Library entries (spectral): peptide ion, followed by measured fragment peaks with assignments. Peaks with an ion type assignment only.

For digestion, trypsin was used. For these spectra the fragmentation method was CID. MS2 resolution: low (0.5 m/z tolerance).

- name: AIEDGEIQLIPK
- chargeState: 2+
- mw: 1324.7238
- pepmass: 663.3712
244.10, 32 y2
357.21, 13 y3
470.43, 7 y4
571.31, 17 y10²⁺
598.44, 14 y5
615.20, 9 b6
654.29, 39 parent-H2O²⁺
711.51, 16 y6
728.31, 9 b7
840.57, 5 y7
856.26, 10 b8
880.49, 5 y8-NH3
897.65, 11 y8
898.60, 5 y8 iso1
951.51, 5 b9-H2O
969.49, 27 b9
1012.53, 16 y9
1064.62, 10 b10-H2O
1082.57, 100 b10
1083.66, 10 b10 iso1
1141.65, 21 y10
Est. probability: 99%